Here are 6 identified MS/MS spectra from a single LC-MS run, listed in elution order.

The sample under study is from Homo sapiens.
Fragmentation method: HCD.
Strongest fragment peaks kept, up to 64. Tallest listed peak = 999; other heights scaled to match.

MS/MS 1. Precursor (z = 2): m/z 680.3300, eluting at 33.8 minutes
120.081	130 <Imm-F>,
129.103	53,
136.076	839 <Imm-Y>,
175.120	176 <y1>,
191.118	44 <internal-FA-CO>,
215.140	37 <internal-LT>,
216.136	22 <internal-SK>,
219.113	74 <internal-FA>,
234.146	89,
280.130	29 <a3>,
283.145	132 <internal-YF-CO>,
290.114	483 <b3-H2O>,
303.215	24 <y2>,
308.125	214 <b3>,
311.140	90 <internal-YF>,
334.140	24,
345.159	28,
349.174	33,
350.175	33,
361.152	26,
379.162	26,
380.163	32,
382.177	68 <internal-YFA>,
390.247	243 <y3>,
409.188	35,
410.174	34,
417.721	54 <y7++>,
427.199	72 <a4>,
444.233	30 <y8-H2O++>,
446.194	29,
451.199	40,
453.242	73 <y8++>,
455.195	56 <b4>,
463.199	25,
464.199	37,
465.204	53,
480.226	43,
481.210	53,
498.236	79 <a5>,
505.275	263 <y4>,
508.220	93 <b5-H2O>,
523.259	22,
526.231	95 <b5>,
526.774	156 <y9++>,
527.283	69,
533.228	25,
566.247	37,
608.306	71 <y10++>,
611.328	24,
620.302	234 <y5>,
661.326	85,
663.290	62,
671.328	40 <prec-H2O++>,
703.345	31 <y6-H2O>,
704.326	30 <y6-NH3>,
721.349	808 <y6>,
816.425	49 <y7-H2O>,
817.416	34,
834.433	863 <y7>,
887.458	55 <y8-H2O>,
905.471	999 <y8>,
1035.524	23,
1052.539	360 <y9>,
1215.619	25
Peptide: GSYFALTDDSKR [probable, 90%]
Theoretical neutral mass: 1358.6466 Da; Explained intensity: 87%; Observed mass: 1358.645 Da

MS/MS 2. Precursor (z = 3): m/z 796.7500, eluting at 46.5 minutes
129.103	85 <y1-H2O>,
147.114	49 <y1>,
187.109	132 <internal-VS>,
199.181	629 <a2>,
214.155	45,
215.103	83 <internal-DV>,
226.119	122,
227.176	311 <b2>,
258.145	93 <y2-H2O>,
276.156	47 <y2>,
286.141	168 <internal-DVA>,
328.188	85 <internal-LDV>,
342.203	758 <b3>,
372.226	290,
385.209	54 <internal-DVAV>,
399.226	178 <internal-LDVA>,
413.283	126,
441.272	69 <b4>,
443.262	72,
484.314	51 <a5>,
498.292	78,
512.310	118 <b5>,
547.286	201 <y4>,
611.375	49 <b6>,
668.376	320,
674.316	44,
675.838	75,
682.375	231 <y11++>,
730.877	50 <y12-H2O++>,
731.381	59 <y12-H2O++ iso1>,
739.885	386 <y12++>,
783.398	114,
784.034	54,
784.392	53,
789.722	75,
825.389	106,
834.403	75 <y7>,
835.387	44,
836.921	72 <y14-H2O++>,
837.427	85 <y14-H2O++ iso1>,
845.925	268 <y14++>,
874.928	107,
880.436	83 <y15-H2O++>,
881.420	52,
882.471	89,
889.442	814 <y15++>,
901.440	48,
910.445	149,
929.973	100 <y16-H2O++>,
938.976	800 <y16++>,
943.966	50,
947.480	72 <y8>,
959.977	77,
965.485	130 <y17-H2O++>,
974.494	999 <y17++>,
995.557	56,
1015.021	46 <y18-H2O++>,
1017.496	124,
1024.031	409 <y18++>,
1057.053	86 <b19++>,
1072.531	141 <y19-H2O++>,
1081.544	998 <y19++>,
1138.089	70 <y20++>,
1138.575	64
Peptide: LLDVAVSPDDRFILTADRDEK [probable, 90%]
Theoretical neutral mass: 2387.2333 Da; Explained intensity: 79%; Observed mass: 2387.228 Da

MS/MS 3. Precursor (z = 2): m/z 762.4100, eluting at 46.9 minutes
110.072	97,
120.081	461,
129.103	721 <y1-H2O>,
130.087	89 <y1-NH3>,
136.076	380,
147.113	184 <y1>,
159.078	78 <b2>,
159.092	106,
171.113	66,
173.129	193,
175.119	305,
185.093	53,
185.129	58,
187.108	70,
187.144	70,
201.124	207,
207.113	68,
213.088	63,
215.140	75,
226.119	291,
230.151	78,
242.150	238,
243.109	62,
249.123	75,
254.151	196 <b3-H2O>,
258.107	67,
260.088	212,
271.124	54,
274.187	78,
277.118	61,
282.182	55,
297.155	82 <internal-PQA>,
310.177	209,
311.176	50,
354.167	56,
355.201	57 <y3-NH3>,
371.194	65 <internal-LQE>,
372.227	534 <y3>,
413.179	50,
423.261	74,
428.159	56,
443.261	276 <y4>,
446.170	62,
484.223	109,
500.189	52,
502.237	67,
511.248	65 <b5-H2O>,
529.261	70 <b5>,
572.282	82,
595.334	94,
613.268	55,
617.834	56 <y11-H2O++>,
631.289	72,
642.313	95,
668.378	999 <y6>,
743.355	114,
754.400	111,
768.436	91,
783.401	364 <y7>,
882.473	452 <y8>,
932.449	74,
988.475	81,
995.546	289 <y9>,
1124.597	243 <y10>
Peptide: ASLQELVDPQAPQK [secure, 99%]
Theoretical neutral mass: 1522.7991 Da; Explained intensity: 48%; Observed mass: 1522.805 Da

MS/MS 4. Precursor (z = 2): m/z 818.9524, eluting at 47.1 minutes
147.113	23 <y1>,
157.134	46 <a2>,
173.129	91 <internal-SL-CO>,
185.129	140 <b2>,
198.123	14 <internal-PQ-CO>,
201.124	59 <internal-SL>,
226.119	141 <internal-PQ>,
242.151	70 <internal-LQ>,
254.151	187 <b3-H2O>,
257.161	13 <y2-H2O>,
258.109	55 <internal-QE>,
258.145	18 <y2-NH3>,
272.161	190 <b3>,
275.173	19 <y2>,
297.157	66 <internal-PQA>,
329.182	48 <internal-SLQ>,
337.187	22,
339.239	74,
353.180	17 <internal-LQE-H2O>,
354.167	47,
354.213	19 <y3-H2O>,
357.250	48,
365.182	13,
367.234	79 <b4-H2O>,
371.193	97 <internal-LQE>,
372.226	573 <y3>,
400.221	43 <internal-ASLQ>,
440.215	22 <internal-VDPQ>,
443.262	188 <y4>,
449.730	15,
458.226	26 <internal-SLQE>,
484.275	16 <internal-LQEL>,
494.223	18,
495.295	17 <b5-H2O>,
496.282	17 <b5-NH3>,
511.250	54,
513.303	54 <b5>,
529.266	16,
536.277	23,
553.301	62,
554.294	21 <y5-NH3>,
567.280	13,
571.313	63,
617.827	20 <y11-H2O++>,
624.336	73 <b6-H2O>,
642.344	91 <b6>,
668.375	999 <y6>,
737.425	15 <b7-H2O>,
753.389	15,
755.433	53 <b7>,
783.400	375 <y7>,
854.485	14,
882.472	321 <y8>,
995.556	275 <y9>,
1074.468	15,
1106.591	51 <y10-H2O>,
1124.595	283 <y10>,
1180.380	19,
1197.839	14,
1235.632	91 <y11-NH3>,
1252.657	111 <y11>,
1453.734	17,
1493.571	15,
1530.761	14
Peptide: LASLQELVDPQAPQK [secure, 99%]
Theoretical neutral mass: 1635.8832 Da; Explained intensity: 90%; Observed mass: 1635.890 Da

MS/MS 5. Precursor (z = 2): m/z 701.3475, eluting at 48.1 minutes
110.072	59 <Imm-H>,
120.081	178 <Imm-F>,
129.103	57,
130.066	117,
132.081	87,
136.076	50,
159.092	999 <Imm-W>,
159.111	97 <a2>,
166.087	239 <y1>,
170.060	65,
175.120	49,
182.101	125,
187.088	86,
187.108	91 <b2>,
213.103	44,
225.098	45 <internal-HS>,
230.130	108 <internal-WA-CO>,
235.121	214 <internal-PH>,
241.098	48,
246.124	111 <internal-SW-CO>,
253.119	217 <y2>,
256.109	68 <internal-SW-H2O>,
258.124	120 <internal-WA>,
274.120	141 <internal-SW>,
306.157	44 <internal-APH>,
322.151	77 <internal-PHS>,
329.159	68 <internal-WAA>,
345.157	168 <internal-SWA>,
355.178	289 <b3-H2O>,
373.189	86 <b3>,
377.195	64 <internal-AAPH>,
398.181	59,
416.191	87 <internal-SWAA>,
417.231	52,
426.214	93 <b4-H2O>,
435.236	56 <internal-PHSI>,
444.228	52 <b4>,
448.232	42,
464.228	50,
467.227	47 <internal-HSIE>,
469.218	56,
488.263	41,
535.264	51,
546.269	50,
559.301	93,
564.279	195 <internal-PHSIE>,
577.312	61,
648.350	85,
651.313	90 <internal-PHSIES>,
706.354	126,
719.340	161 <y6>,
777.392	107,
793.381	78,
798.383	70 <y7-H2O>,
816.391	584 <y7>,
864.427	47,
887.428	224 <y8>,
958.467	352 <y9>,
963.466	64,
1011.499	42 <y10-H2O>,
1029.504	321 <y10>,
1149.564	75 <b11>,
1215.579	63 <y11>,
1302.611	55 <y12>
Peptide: VSWAAAPHSIESF [secure, 99%]
Theoretical neutral mass: 1400.6725 Da; Explained intensity: 77%; Observed mass: 1400.680 Da

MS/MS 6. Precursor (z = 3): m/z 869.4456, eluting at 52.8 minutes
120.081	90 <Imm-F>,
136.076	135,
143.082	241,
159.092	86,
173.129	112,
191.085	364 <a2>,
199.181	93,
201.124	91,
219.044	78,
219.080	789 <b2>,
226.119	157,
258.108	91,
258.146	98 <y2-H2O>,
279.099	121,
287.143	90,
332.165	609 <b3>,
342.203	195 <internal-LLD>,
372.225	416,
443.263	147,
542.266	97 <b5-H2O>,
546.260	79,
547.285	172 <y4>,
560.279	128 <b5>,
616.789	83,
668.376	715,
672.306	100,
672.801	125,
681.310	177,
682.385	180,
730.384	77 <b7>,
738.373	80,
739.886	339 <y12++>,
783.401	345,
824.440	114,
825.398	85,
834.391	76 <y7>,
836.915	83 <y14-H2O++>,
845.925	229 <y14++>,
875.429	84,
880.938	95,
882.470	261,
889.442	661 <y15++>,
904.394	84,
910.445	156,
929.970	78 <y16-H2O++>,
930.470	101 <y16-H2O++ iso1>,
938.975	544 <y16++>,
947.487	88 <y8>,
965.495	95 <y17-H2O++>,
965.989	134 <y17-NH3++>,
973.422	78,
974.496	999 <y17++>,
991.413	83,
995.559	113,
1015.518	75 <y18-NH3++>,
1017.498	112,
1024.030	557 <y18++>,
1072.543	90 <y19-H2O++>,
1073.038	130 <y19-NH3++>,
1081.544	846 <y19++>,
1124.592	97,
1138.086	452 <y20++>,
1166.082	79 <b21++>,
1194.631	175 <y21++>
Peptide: SMLLDVAVSPDDRFILTADRDEK [secure, 99%]
Theoretical neutral mass: 2605.3058 Da; Explained intensity: 62%; Observed mass: 2605.315 Da